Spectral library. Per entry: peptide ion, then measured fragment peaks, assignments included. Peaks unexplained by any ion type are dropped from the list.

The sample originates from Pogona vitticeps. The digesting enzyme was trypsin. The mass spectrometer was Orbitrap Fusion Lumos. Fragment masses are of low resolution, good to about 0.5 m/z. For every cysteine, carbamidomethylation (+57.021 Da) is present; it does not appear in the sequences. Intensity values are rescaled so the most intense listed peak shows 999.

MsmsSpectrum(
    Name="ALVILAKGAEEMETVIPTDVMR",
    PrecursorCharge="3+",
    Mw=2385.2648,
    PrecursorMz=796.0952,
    MZ=[185.1,284.2,359.7,397.2,405.2,510.3,548.5,581.4,621.4,700.3,718.4,719.6,778.5,831.5,837.6,930.5,966.6,1031.6,1052.1,1095.6,1160.6,1226.7,1355.7,1438.7,1456.8,1555.9],
    relInt=[60,100,69,79,42,63,65,54,43,43,999,129,40,396,65,207,70,169,43,240,74,91,82,178,57,48],
    ann=["b2","b3","y6++","b4","y3","b5","b11++","b6","y5","y6-H2O","y6","y6 isotope","b15++","y7","b9","y8","b10","y9","y19++","b11","y10","b12","b13","b14-H2O","b14","b15"]
)
Certainty: 0.99

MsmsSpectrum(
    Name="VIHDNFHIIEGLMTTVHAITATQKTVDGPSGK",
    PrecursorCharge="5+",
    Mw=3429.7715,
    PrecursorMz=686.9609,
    MZ=[185.3,432.5,445.3,538.1,560.4,638.4,659.4,681.9,683.7,702.2,726.5,737.7,742.6,760.5,805.8,855.8,863.4,888.5,956.8,1022.3,1171.8],
    relInt=[300,638,562,396,341,410,416,260,312,278,371,564,291,914,999,421,337,392,446,374,344],
    ann=["a2","b7++","y5","y16+++","y6","b11++ or y19+++","y7","y20+++","parent-H2O^5","y14++","b6","y15++","b20-H2O+++ or y8-H2O","y8","y16++ or b22+++","y17++","b7","y9","y19++","y20++","y23++"]
)
Certainty: 0.99

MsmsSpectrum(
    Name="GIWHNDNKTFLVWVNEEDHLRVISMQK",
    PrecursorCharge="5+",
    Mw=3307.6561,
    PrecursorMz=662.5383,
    MZ=[159.2,493.3,533.7,556.4,607.5,613.9,678.6,713.4,723.2,800.2,837.4,849.7,861.5,942.7,965.5],
    relInt=[282,112,105,116,116,127,260,198,100,999,140,461,115,324,129],
    ann=["imm. W","y4","b9++ or y13+++","y9++","b10++","y10++","y11++","b12++","b6","y13++","b7","y14++","y7","y15++","b8"]
)
Certainty: 0.99

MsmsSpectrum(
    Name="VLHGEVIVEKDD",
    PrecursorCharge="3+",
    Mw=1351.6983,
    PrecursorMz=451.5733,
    MZ=[185.2,303.3,350.3,377.2,407.3,488.3,506.2,508.3,518.3,536.3,605.4,635.4,718.4,748.4],
    relInt=[64,82,127,287,57,148,387,105,55,533,572,999,89,262],
    ann=["a2","y5++","b3","y3","b4","y4-H2O","y4","a5","b5-H2O","b5","y5","b6","y6","b7"]
)
Certainty: 0.99